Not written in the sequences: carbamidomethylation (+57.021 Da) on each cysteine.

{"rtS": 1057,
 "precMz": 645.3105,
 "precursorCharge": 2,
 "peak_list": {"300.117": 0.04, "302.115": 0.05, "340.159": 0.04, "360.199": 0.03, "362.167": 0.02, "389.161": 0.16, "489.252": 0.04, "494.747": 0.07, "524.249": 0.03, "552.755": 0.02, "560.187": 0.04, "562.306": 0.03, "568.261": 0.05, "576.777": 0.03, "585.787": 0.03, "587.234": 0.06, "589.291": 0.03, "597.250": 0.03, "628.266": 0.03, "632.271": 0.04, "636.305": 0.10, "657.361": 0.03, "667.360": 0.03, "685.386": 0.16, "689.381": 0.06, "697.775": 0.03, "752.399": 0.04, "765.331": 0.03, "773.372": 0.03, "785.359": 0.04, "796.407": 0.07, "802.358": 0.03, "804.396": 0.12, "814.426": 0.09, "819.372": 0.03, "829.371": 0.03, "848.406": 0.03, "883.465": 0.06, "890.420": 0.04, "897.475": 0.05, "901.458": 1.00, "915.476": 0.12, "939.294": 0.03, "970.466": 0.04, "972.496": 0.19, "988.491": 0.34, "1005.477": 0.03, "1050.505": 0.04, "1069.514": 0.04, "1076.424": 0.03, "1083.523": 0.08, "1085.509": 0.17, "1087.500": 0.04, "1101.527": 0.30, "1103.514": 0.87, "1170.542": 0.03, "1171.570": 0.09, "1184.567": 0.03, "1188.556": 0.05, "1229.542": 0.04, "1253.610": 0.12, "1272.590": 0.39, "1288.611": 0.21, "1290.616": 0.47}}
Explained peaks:
- y10, 1101.527
- y9, 972.496
- y6, 685.386
- y8, 915.476
- p-H2O²⁺, 636.305
- y7, 814.426
- y10-H2O, 1083.523
- y7-H2O, 796.407
- b6-H2O, 587.234
- y8-H2O, 897.475
- y11, 1188.556
- b3-H2O, 300.117
- y3-H2O, 340.159
- b10, 1069.514
- b11²⁺, 585.787
- b11-H2O²⁺, 576.777
- b8, 819.372
Best match: TSEGTETILHTT - confident
Mass error: -6.4 ppm
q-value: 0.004
Protein match: eRF1/Pelota-like N-terminal domain-containing protein (PDIGIT_LOCUS6373, A0A9W4XLW6)
Position in protein: 337-348
Peptide ends: one end was not made by the enzyme
Residues the ladder does not order: T7-I8, L9-H10

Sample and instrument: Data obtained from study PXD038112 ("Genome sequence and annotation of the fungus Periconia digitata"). Origin (species): Periconia digitata. Digestion enzyme: trypsin. The spectra were recorded on timsTOF Pro.